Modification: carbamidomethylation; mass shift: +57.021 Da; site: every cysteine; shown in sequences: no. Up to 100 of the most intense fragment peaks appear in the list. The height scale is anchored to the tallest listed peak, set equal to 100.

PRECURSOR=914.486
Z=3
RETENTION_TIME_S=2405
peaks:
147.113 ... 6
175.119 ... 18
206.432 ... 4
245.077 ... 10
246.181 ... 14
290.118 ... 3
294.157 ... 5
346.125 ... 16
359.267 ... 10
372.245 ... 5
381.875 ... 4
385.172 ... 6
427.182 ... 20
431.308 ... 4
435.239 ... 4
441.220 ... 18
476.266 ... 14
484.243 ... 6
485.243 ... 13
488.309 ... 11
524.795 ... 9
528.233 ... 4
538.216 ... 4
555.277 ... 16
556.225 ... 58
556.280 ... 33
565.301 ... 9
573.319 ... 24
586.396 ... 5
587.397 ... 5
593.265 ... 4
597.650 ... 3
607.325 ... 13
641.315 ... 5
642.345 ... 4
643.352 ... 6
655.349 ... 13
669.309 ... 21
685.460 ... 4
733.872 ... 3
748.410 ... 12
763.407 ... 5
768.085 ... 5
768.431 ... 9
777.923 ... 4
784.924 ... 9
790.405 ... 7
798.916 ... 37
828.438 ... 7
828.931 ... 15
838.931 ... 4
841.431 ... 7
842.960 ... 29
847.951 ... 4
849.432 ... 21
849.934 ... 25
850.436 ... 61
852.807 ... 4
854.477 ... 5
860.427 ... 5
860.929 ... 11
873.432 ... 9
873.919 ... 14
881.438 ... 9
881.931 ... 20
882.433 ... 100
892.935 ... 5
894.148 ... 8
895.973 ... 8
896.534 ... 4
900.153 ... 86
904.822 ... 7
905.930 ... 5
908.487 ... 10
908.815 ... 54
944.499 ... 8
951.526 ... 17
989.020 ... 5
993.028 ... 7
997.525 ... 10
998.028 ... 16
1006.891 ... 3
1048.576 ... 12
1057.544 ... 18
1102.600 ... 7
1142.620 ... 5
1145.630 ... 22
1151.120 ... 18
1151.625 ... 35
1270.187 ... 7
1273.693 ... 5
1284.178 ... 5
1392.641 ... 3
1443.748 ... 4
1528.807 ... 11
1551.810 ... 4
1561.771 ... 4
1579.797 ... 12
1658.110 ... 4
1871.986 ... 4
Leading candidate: (carb)-SGPRPPLPPDRPSAGAPPPPPPSTSIR (99%)
Modified residues: carbamylation on the N-terminus
Formula: C121H193N37O36
Calculated mass: 2740.4409 Da
Bonds covered: 13 of 26
Protein match: WAS/WASL-interacting protein family member 1 (WIPF1, O43516)
Residues: 412-438
Species: Homo sapiens
Precursor neutral mass: 2740.436 Da
Peak assignments: 175.119: y1, 441.220: b4, 476.266: y9^2, 524.795: y10^2, 573.319: y11^2, 607.325: b11^2, 748.410: b7, 763.407: b15^2, 790.405: b16-NH3^2, 798.916: b16^2, 828.438: b8-NH3, 838.931: b17-NH3^2, 842.960: y17^2, 854.477: y8, 895.973: b18^2, 908.487: prec-H2O^3, 908.815: prec-NH3^3, 944.499: b19^2, 951.526: y9, 989.020: y20-NH3^2, 993.028: b20^2, 997.525: y20^2, 998.028: y20^2 M+1, 1048.576: y10, 1057.544: b10, 1102.600: y22^2, 1142.620: y23-NH3^2, 1145.630: y11, 1151.120: y23^2, 1151.625: y23^2 M+1, 1273.693: y13, 1284.178: b26^2, 1528.807: y16, 1579.797: b16-NH3

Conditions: Organism: Homo sapiens. Digestion enzyme: trypsin. Note that fragmentation was by HCD.